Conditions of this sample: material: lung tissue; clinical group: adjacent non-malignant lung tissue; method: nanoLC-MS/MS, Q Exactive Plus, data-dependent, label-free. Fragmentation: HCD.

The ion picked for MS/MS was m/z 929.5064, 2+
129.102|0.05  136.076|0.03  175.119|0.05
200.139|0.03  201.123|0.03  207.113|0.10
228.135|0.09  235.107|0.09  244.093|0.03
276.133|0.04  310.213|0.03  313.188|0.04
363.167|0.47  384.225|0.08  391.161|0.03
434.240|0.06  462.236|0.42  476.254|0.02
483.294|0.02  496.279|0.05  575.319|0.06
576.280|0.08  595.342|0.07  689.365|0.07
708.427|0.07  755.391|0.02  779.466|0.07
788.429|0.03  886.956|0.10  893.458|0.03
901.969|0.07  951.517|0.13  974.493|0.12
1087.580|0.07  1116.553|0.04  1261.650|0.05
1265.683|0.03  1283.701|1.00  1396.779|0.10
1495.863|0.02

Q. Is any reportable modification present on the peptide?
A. No, none to report.

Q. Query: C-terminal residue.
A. K = lysine.

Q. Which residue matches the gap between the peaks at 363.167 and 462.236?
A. The spacing of 99.069 matches valine (V), whose residue mass is 99.068.

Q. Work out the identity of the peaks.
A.
576.280 → y(5)
689.365 → y(6)
788.429 → y(7)
974.493 → y(9)
1087.580 → y(10)
1283.701 → y(12)
1396.779 → y(13)
1495.863 → y(14)
235.107 → b(2)
363.167 → b(3)
462.236 → b(4)
575.319 → b(5)
129.102 → y(1)-H2O
1265.683 → y(12)-H2O
207.113 → a(2)
434.240 → a(4)
200.139 → internal QV-CO
228.135 → internal QV
244.093 → internal AGD
276.133 → internal FQ
310.213 → internal VIP
496.279 → internal PVLGE
595.342 → internal PVLGEV

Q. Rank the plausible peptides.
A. SFQVIPVLGEVIAGDWK
Confidence: confident
Alternatives: none

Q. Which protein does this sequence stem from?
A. 2-methoxy-6-polyprenyl-1,4-benzoquinol methylase, mitochondrial (COQ5, Q5HYK3), residues 263 to 279.

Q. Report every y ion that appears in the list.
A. y5, y6, y7, y9, y10, y12, y13 and y14.